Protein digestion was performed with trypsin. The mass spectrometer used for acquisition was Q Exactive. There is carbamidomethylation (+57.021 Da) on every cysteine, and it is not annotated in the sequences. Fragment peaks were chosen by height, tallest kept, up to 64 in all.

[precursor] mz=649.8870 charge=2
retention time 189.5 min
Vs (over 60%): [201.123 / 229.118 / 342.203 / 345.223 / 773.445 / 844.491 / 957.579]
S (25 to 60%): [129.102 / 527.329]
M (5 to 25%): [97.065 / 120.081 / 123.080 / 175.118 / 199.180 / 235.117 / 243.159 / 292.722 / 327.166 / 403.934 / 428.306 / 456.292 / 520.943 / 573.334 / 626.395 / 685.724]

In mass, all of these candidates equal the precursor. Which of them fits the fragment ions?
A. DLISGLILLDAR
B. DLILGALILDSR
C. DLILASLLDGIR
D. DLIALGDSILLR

Choose C, DLILASLLDGIR. b and y ions matched to peaks: 4 for A, 5 for B, 8 for C and 5 for D.

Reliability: firm, 99%
What each peak is:
* 175.12 = y1
* 201.12 = a2
* 229.12 = b2
* 342.20 = b3
* 345.22 = y3
* 527.33 = y10-NH3²⁺
* 573.33 = y5
* 773.45 = y7
* 844.49 = y8
* 957.58 = y9